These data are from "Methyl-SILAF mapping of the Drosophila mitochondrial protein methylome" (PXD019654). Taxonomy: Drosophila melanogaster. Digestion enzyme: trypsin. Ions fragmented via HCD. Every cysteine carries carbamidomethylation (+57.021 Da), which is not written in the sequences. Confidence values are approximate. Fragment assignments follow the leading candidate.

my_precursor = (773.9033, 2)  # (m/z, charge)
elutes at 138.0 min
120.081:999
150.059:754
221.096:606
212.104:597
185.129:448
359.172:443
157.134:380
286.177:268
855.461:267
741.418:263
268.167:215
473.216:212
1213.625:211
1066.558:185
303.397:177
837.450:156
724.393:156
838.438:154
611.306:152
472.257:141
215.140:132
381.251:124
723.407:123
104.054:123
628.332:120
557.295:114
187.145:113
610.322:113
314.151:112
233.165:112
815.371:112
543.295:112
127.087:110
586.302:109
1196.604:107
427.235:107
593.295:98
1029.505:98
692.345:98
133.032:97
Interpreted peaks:
  104.054 imm(M)
  120.081 imm(F)
  150.059 y1
  157.134 a2
  185.129 b2
  187.145 int(LT-CO)
  212.104 int(NP)
  215.140 int(LT)
  221.096 y2
  268.167 b3-H2O
  286.177 b3
  359.172 int(PNF)
  381.251 b4-H2O
  472.257 int(PNFI)
  473.216 int(NPNF)
  543.295 int(PNFIA)
  610.322 b6-H2O
  611.306 b6-NH3
  628.332 b6
  692.345 y6
  723.407 b7-H2O
  724.393 b7-NH3
  741.418 b7
  837.450 b8-H2O
  838.438 b8-NH3
  855.461 b8
  1066.558 b10
  1196.604 b11-NH3
  1213.625 b11
Proposed sequence: ALTLDNINPNFIAM
Posterior probability: 99%
Could also be: none found
Modifications: none; Chemical formula: C69H111N17O21S; Precursor error: +3.8 ppm; Intensity explained: 86%; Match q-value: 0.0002; Neutral mass: 1545.792 Da; Peptide ends: one end was not made by the enzyme; Order taken from the database: A1-L2, L4-N6, P9-N10